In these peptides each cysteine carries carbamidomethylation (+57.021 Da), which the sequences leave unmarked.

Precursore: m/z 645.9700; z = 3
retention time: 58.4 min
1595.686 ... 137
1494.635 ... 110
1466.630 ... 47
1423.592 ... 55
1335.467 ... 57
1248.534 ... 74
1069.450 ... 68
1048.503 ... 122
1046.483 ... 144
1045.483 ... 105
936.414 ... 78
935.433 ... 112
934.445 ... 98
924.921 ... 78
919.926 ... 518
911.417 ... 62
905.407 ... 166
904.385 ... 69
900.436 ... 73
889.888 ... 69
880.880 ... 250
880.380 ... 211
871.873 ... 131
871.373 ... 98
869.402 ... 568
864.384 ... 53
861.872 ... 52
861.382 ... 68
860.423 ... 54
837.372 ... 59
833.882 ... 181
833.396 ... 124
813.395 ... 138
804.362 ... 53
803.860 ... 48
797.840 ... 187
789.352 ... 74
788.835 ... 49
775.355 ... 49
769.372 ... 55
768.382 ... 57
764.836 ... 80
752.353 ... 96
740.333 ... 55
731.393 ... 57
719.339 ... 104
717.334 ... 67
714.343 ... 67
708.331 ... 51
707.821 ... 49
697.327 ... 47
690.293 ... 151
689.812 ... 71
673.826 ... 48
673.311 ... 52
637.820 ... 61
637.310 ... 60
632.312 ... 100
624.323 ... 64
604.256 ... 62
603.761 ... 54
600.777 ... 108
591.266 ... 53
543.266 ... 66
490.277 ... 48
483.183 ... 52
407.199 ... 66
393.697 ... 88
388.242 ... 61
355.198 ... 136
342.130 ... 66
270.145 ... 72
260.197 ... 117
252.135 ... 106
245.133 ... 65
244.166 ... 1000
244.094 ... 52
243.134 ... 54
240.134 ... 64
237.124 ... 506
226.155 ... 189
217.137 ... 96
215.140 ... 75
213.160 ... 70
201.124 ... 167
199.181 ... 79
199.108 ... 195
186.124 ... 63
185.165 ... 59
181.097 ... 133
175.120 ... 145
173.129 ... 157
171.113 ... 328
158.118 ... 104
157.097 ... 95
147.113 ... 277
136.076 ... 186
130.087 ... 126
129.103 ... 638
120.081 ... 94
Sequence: PTAYVRPMDGQESMEPK
Estimated probability: 99%
Modifications: none; Share of listed intensity explained: 42%; Backbone bonds with an ion: 9 of 16; Protein: AF4/FMR2 family member 4 (AFF4, Q9UHB7); Taxon: Homo sapiens; Measured neutral mass: 1934.888 Da; Residues the ladder does not order: V5-R6, P7-D9, G10-E12, S13-E15
Assignments: 129.10 y1-18 | 130.09 y1-17 | 136.08 immonium Y | 147.11 y1 | 171.11 a2 | 181.10 b2-18 | 199.11 b2 | 226.16 y2-18 | 244.17 y2 | 252.14 b3-18 | 270.15 b3 | 355.20 y3-18 | 490.28 int(AYVR) | 673.31 b12^2 | 707.82 b13-18^2 | 752.35 y13^2 | 833.88 y14^2 | 869.40 y15^2 | 905.41 y8 | 911.42 y16-17^2 | 919.93 y16^2 | 1248.53 y11

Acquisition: Sample from Homo sapiens. Recorded for this sample: run type: fraction series; strain: HEK293; material: cells; dose: 250 µg peptide; fraction: 03. The digesting enzyme was trypsin. Fragmentation = HCD.